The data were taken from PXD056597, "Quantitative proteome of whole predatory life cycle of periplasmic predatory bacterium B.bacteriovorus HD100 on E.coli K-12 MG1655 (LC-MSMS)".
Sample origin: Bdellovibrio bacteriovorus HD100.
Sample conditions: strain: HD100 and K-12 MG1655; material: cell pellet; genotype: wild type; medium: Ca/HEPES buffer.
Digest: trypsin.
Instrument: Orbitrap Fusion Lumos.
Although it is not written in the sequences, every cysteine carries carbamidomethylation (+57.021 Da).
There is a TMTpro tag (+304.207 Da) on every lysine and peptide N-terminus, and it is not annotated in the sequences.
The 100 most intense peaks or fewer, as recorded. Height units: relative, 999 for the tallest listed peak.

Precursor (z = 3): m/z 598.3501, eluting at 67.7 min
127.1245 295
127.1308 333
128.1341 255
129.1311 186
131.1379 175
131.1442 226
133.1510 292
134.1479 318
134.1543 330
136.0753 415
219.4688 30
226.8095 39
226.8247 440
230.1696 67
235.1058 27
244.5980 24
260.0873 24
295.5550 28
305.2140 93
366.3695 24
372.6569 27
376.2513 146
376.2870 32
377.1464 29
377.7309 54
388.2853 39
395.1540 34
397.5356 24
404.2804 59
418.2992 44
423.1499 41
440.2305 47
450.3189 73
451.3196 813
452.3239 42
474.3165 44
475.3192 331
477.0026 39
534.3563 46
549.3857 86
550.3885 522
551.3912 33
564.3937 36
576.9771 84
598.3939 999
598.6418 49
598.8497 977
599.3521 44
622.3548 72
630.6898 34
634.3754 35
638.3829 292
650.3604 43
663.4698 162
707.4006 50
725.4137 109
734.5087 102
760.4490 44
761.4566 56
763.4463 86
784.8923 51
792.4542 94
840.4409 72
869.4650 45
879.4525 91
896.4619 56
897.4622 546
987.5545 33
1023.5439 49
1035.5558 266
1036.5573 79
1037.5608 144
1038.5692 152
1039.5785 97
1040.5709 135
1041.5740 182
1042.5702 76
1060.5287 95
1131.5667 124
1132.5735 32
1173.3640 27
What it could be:
- AVYSNGYALVK (prob. 99%)
Modifications: only the fixed ones
Formula: C71[13C]14H135N15[15N]4O22
Calculated monoisotopic mass: 1792.0380 Da
Error: -5.3 ppm
Cleavages seen: 8 of 10
Protein: Bdellovibrio beta-sandwich domain-containing protein (Bd1045, Q6MP23)
Location: 503-513
Taxon: Bdellovibrio bacteriovorus
Residues the ladder does not order: N5-Y7
Peak annotations:
* 127.1245 = reporter
* 127.1308 = reporter
* 128.1341 = reporter
* 129.1311 = reporter
* 131.1379 = reporter
* 131.1442 = reporter
* 133.1510 = reporter
* 134.1479 = reporter
* 134.1543 = reporter
* 136.0753 = imm Y
* 235.1058 = YA internal
* 305.2140 = whole tag
* 376.2513 = b(1)
* 451.3196 = y(1)
* 452.3239 = y(1) iso1
* 475.3192 = b(2)
* 550.3885 = y(2)
* 551.3912 = y(2) iso1
* 638.3829 = b(3)
* 663.4698 = y(3)
* 707.4006 = b(4)-H2O
* 725.4137 = b(4)
* 734.5087 = y(4)
* 879.4525 = b(6)-NH3